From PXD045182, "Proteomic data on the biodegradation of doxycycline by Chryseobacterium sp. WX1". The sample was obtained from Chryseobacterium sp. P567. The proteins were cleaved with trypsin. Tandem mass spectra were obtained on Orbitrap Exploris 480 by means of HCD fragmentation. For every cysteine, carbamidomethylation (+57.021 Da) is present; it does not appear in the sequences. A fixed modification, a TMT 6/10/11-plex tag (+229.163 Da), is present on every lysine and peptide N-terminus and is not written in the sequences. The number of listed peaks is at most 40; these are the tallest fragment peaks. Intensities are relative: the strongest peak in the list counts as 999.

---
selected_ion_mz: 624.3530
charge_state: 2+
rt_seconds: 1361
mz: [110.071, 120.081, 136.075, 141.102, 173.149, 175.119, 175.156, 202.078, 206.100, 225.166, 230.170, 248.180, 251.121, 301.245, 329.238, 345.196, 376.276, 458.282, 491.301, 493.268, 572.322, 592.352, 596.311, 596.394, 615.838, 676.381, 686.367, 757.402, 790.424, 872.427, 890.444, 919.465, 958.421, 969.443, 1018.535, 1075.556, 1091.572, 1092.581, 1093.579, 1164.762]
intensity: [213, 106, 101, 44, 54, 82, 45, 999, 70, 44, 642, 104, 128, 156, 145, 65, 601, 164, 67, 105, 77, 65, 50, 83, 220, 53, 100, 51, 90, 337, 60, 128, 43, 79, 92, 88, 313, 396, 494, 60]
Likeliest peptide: VENENGK
Match probability: 55%
Explained peaks: 230.17: tag ion; 301.25: a1; 329.24: b1; 376.28: y1; 458.28: b2; 572.32: b3; 615.84: prec-NH3 2+; 676.38: y4; 790.42: y5; 872.43: b6; 919.47: y6